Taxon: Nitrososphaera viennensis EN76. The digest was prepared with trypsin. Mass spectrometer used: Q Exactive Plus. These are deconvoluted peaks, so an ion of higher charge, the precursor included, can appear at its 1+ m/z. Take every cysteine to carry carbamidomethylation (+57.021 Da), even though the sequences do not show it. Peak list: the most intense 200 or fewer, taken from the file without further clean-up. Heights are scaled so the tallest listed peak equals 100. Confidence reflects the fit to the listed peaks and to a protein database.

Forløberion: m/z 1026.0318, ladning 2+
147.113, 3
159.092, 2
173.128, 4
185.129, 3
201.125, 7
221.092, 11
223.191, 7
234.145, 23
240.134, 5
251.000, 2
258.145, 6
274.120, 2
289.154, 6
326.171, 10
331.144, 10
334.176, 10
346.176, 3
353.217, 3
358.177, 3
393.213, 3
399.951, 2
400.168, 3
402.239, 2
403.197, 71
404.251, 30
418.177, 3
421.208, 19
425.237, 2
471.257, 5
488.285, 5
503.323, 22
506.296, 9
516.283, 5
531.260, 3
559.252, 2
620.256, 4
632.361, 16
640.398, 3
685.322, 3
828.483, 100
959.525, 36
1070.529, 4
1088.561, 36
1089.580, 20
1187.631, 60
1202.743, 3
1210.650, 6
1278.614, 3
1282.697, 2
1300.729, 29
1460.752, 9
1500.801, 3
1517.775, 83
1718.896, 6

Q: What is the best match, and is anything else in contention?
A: YGISIGCIVEMPVEVGISK (confidence 99%)

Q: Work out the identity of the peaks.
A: 828.483 y(8), 1517.775 y(14), 403.197 b(4)-H2O, 1187.631 y(11), 1088.561 y(10), 959.525 y(9), 404.251 y(4), 1300.729 y(12), 234.145 y(2), 503.323 y(5), 421.208 b(4), 632.361 y(6), 221.092 b(2), 326.171 int. PVE, 331.144 int. IGC, 334.176 b(3), 1460.752 y(13), 201.125 int. IS, 258.145 int. GIS, 240.134 int. GIS-H2O, 471.257 y(9)-H2O 2+, 516.283 b(5)-H2O, 173.128 int. IS-CO, 418.177 int. SIGC, 147.113 y(1), 393.213 a(4), 1282.697 y(12)-H2O, 425.237 int. PVEV, 274.120 int. CI

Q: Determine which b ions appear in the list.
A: b2, b3 and b4.